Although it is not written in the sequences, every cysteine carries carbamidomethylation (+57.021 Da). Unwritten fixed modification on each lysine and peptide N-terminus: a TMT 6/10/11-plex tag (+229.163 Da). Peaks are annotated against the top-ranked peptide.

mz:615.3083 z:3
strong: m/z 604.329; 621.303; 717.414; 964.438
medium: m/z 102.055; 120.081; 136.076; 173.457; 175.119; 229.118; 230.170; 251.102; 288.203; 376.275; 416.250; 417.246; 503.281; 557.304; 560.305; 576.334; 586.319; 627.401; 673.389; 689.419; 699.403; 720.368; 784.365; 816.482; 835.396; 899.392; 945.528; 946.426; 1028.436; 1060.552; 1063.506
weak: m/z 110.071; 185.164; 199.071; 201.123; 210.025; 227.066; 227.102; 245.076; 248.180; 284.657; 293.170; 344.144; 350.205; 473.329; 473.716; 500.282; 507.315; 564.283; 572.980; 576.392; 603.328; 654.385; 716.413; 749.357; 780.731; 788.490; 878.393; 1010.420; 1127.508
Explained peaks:
mz,ion
175.119,y1
288.203,y2
417.246,y3
564.283,y4
621.303,y5
784.365,y6
899.392,y7
1028.436,y8
1127.508,y9
416.250,b1
503.281,b2
604.329,b3
717.414,b4
816.482,b5
945.528,b6
1060.552,b7
500.282,y4-CH4SO
557.304,y5-CH4SO
720.368,y6-CH4SO
835.396,y7-CH4SO
964.438,y8-CH4SO
1010.420,y8-H2O
1063.506,y9-CH4SO
586.319,b3-H2O
699.403,b4-H2O
576.334,a3
689.419,a4
788.490,a5
201.123,internal VE-CO
227.066,internal ED-H2O
229.118,internal VE
245.076,internal ED
344.144,internal VED
102.055,immonium E
136.076,immonium Y
230.170,tag ion
Peptide candidates:
#1 WSTLVEDYGM(+15.99)ELR: 0.99
Calculated monoisotopic mass: 1842.9025 Da; Intensity explained: 83%; Backbone bonds with an ion: 12 of 12; Order taken from the database: none

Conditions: Sample from Homo sapiens. Recorded for this sample: material: sperm from semen; clinical group: normal. Proteolysis was carried out with trypsin. Peptides were fragmented with HCD and the spectra were recorded on Orbitrap Fusion.